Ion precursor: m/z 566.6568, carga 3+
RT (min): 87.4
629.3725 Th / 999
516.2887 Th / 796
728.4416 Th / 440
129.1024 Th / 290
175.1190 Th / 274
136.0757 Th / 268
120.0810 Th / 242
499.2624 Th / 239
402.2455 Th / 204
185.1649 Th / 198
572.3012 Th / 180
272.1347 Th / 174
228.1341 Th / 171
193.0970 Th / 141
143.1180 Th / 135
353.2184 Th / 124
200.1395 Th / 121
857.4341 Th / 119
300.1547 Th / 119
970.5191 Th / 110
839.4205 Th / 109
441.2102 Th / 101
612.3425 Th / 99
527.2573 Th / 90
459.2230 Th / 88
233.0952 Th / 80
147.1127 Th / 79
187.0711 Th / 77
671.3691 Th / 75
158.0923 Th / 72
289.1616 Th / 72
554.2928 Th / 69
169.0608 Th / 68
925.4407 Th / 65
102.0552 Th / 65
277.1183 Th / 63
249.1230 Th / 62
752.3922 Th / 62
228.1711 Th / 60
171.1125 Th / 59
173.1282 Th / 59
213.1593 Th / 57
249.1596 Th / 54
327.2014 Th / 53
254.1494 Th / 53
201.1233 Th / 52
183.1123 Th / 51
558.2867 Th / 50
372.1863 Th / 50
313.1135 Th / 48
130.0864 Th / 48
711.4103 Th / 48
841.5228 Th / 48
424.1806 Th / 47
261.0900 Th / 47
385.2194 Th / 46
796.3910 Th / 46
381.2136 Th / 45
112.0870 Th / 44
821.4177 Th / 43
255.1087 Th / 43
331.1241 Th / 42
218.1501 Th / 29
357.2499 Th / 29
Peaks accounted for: 102.0552 a1 | 112.0870 R-NH3 immonium | 143.1180 int. GI-CO | 158.0923 y1-NH3 | 169.0608 b2-H2O | 171.1125 int. GI | 173.1282 int. SL-CO | 175.1190 y1 | 183.1123 int. SL-H2O | 185.1649 int. IV-CO | 187.0711 b2 | 200.1395 int. IN-CO | 201.1233 int. SL | 213.1593 int. IV | 228.1341 int. IN | 228.1711 int. VK | 272.1347 y2-NH3 | 289.1616 y2 | 300.1547 b3 | 313.1135 int. QDS-H2O | 327.2014 int. VIN | 331.1241 int. QDS | 372.1863 int. KQD | 381.2136 b4-H2O | 385.2194 y3-NH3 | 402.2455 y3 | 459.2230 int. KQDS | 499.2624 y4-NH3 | 516.2887 y4 | 612.3425 y5-NH3 | 629.3725 y5 | 711.4103 y6-NH3 | 728.4416 y6 | 752.3922 b7-H2O | 839.4205 b8-H2O | 841.5228 y7 | 857.4341 b8 | 970.5191 b9
Proposed peptides:
- EGIVKQDSLVINLNR (secure)
Mods: none | Precursor mass error: +0.8 ppm | Backbone bonds with an ion: 9 of 14 | Protein match: FACT complex subunit SPT16 (SUPT16H, Q9Y5B9) | Location: 643-657 | Measured neutral mass: 1696.949 Da

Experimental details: Sampled organism(s): Homo sapiens. Recorded for this sample: strain: primary human umbilical vein endothelial cells (HUVEC); material: cells; extract: nuclear protein fraction; treatment: untreated control; method: Q Exactive, data-dependent label-free. The sample was digested using trypsin. Which fragmentation method? HCD.